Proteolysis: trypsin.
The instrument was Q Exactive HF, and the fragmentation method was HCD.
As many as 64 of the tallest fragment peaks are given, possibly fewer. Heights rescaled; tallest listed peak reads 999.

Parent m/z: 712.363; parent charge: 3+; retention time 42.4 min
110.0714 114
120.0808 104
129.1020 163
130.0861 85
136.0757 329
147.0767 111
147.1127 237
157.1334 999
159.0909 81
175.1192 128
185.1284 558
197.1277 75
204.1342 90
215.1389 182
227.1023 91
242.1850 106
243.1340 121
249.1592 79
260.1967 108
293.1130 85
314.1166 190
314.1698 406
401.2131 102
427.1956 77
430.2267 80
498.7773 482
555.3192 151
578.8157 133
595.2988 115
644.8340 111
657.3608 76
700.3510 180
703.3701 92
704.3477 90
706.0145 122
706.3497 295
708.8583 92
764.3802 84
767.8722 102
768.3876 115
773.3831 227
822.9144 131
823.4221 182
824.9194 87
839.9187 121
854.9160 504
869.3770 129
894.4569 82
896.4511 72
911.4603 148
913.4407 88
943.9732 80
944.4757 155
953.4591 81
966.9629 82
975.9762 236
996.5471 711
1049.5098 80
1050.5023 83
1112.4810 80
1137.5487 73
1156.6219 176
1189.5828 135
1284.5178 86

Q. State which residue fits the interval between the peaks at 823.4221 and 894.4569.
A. A difference of 71.0348 is observed; it matches alanine (A), residue mass 71.0371.

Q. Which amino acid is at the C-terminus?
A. Lysine (K).

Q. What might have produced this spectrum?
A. AIEIYEQVGTHAM(+15.99)DSTLLK
Assignment confidence: 0.99
Other contenders: nothing close

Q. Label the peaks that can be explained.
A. 110.0714 (imm(H)); 129.1020 (y1-18); 130.0861 (y1-17); 136.0757 (imm(Y)); 147.1127 (y1); 157.1334 (a2); 185.1284 (b2); 197.1277 (TL-18 internal); 215.1389 (TL internal); 242.1850 (y2-18); 243.1340 (IE internal); 260.1967 (y2); 293.1130 (YE internal); 314.1698 (b3); 595.2988 (y11(2+)); 644.8340 (y12(2+)); 700.3510 (y13-17(2+)); 706.3497 (p-18(3+)); 708.8583 (y13(2+)); 764.3802 (y14-18(2+)); 773.3831 (y14(2+)); 822.9144 (y15-64(2+)); 823.4221 (y7); 854.9160 (y15(2+)); 894.4569 (y8); 911.4603 (y16(2+)); 943.9732 (y17-64(2+)); 944.4757 (y17-64(2+) 13C); 966.9629 (y17-18(2+)); 975.9762 (y17(2+)); 1189.5828 (y11)